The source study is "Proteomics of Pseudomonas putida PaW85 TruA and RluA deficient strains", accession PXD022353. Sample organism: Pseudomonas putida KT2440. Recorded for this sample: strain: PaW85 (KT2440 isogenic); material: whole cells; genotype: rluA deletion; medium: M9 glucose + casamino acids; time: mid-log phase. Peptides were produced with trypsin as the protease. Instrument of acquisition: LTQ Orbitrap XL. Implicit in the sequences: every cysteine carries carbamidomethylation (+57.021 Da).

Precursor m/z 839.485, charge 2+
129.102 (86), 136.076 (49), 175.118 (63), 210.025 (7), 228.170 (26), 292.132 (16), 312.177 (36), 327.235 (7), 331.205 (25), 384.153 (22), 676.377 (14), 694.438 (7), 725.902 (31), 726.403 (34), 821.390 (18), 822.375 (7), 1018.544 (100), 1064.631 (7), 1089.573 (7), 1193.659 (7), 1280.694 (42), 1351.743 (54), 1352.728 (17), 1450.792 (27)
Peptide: VKVASEQLEHLLGVR
Chance of being right: 95%
Chemical formula: C74H128N22O22 | Calculated mass: 1676.9574 Da | Explained intensity: 49% | Backbone bonds with an ion: 8 of 14 | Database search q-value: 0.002 | Taxon: Pseudomonas putida | Observed mass: 1676.955 Da
Annotation: {"175.118": "y1", "228.170": "b2", "327.235": "b3", "331.205": "y3", "676.377": "y12++", "694.438": "y6", "725.902": "y13++", "726.403": "y13++ iso1", "1064.631": "y9", "1193.659": "y10", "1280.694": "y11", "1351.743": "y12", "1450.792": "y13"}